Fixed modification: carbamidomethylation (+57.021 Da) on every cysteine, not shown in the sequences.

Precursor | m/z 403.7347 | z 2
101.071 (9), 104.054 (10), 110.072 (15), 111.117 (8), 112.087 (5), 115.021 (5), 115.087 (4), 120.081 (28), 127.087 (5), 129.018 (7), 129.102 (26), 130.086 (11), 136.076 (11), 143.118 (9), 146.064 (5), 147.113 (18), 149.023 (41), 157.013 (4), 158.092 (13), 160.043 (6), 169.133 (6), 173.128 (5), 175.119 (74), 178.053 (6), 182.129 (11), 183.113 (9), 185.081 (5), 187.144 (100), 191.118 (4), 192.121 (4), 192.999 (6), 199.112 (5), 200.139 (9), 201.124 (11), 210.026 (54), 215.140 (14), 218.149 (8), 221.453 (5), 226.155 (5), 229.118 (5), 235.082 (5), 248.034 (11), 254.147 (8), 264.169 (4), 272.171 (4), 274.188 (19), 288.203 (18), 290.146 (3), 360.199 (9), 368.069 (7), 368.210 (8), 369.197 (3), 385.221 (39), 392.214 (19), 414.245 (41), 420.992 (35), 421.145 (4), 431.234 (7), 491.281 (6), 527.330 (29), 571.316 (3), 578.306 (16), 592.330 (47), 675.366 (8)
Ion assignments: 129.102 is y1-H2O | 130.086 is y1-NH3 | 147.113 is y1 | 187.144 is a2 | 200.139 is y2-H2O | 201.124 is y2-NH3 | 215.140 is b2 | 218.149 is y2 | 392.214 is y4 | 491.281 is y5 | 592.330 is y6
Best candidate: TLTVSSAK
Estimated probability: 99%
Elemental formula: C34H63N9O13
Theoretical neutral mass: 805.4545 Da
Error: +0.4 ppm
Matched intensity: 28%
Bonds covered: 5 of 7
Observed mass: 805.455 Da
Residues whose order the peaks leave open: T1-L2

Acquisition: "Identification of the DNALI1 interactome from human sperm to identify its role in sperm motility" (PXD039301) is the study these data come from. Sample origin: Homo sapiens. Sample conditions: material: sperm; treatment: IgG control immunoprecipitation; extract: immunoprecipitate, in-gel digest. The peptides result from digestion with trypsin. Tandem mass spectra were obtained on Orbitrap Fusion. Fragment m/z values are singly charged equivalents where a charge could be assigned, and as recorded otherwise.